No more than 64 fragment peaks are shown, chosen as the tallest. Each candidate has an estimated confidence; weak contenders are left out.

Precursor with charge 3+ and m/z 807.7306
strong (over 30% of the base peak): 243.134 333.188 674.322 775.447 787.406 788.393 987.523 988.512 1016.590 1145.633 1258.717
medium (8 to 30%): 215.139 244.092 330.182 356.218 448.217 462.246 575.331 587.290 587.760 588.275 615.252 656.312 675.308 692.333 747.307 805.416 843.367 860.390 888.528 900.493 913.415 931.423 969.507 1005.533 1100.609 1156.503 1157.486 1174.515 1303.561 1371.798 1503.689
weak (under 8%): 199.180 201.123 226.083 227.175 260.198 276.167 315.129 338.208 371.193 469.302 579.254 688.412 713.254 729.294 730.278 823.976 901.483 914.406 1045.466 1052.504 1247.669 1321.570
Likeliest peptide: none found
Neutral mass: 2420.170 Da

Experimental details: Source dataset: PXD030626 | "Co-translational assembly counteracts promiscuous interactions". Sampled organism(s): Saccharomyces cerevisiae. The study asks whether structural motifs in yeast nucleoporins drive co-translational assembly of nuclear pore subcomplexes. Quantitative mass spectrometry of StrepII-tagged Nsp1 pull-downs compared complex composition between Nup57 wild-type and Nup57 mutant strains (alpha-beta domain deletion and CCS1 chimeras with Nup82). Recorded for this sample: material: affinity pull-down eluate. The proteins were cleaved with trypsin. Measured on Orbitrap Fusion Lumos. Fragment peaks have been charge-reduced to 1+ wherever their charge could be determined.